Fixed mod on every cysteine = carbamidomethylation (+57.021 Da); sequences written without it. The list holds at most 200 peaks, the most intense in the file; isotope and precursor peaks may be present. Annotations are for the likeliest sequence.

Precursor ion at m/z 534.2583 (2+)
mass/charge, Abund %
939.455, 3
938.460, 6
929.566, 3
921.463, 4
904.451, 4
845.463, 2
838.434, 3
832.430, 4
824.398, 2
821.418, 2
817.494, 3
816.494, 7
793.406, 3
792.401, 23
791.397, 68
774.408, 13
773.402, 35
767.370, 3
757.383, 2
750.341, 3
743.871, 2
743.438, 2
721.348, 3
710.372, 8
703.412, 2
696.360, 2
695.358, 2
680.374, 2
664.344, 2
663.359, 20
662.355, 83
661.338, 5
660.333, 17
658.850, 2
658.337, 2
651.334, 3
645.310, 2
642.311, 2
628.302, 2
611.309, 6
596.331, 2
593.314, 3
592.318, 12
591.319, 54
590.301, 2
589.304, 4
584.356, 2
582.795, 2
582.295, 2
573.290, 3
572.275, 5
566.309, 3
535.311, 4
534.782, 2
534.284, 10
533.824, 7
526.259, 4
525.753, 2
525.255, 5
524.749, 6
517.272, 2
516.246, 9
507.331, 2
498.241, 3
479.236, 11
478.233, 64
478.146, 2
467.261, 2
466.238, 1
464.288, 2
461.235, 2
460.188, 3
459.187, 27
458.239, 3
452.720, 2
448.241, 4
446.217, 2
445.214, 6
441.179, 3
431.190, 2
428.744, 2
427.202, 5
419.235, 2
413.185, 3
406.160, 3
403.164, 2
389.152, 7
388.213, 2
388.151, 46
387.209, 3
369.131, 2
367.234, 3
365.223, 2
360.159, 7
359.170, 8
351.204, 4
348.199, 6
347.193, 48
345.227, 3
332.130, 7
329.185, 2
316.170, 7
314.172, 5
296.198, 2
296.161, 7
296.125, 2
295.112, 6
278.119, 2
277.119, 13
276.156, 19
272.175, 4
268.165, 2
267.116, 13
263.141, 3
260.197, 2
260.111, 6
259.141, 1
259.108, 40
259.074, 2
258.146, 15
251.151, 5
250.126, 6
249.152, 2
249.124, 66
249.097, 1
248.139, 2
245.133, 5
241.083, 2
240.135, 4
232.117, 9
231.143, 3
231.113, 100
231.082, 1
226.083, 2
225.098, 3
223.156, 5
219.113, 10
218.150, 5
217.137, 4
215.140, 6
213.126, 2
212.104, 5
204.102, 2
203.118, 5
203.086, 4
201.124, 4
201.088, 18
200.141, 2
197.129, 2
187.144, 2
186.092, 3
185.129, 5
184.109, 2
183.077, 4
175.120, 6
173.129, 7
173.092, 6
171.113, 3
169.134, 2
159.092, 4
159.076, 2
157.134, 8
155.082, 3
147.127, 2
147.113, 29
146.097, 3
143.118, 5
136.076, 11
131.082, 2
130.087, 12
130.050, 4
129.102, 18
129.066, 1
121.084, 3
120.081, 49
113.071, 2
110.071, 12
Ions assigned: y1 (147.11); y2 (276.16); y3 (347.19); y4 (478.23); y5 (591.32); y5^2 (296.16); y6 (662.36); y7 (791.40); y8 (938.46); b2 (277.12); b3 (406.16); y1-H2O (129.10); y1-NH3 (130.09); y2-H2O (258.15); y3-H2O (329.19); b2-H2O (259.11); b3-H2O (388.15); b4-H2O (459.19); b5-H2O (572.28); a2 (249.12); AL-CO internal (157.13); EA-CO internal (173.09); EA-H2O internal (183.08); AL internal (185.13); EA internal (201.09); MA internal (203.09); LM-CO internal (217.14); LM internal (245.13); EAL internal (314.17); ALM internal (316.17); MAE internal (332.13); ALMA internal (387.21); EALM internal (445.21); imm(F) (120.08); imm(F) iso1 (121.08); a2 iso1 (250.13); b2-H2O iso1 (260.11); b2 iso1 (278.12); y3 iso1 (348.20); b3-H2O iso1 (389.15); EALM internal iso1 (446.22); b4-H2O iso1 (460.19); y4 iso1 (479.24); y5 iso1 (592.32); y6 iso1 (663.36); y7 iso1 (792.40); y7 iso2 (793.41)
Proposed sequence: EFEALMAEK
Confidence: 0.99
PTMs: none
Theoretical neutral mass: 1066.5005 Da
Mass error: +1.5 ppm
Intensity explained: 59%
Protein: Golgb1 protein (Golgb1, B2RWW2)
Position in protein: 1729-1737
Order not shown by the fragments: none

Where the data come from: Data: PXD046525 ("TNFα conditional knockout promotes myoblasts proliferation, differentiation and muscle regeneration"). Taxon: Mus musculus. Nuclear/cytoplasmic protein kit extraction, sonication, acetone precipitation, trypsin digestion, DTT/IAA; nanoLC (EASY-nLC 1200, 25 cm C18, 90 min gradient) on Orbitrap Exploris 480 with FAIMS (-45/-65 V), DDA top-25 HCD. Conditions of this sample: material: primary myoblasts; genotype: floxed control (Tnf flox); time: 2 days differentiation; extract: nuclear protein fraction. Digestion protease: trypsin. Mass spectrometer: Orbitrap Exploris 480. Fragmentation method: HCD.